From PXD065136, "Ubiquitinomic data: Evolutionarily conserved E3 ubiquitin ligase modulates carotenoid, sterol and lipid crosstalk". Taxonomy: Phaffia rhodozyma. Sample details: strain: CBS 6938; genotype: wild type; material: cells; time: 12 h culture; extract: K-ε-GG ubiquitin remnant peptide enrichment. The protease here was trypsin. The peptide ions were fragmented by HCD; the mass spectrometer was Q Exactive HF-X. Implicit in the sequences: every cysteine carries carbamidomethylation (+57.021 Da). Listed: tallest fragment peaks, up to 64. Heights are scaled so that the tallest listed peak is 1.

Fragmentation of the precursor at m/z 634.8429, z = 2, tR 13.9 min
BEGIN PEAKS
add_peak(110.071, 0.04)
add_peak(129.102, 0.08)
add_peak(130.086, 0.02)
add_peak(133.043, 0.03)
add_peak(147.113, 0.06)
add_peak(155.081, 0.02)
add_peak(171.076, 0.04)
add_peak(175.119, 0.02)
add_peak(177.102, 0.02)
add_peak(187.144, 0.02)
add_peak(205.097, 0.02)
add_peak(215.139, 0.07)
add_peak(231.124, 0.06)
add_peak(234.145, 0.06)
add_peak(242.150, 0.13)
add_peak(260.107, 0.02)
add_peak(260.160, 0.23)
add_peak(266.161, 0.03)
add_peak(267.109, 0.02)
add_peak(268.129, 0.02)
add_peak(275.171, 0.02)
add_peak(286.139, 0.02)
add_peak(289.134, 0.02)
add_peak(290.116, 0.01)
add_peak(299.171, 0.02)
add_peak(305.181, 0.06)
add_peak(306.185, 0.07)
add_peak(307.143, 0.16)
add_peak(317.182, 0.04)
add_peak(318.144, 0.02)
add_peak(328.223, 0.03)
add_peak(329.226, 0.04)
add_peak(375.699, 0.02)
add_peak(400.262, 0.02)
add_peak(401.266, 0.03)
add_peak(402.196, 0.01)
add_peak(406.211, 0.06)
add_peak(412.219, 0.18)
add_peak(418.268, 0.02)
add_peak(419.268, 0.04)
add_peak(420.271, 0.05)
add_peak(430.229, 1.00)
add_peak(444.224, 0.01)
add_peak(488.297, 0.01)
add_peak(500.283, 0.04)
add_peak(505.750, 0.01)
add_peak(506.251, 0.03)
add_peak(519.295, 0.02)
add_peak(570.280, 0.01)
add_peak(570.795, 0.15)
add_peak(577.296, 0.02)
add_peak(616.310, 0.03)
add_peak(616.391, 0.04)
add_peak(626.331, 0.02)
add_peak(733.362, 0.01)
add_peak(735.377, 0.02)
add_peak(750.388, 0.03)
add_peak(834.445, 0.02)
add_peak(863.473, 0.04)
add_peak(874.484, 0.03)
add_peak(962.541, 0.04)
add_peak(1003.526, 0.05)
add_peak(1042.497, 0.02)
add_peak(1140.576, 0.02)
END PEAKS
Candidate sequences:
  KHENQIIVCK (confidence 0.99)
Mods: only the fixed ones
Elemental formula: C54H93N17O16S
Matched intensity: 25%
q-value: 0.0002
Organism: Phaffia rhodozyma
Order not shown by the fragments: N4-I6
Matched peaks: imm(H) at 110.071, y1-H2O at 129.102, y1-NH3 at 130.086, imm(C(cam)) at 133.043, y1 at 147.113, b2 at 266.161, y2-H2O at 289.134, y2-NH3 at 290.116, y2 at 307.143, b6 2+ at 375.699, y3 at 406.211, y4 at 519.295, y9 2+ at 570.795, p-NH3 2+ at 626.331, b6-NH3 at 733.362, b6 at 750.388, b7 at 863.473, y7 at 874.484, b8 at 962.541, y8 at 1003.526, y9 at 1140.576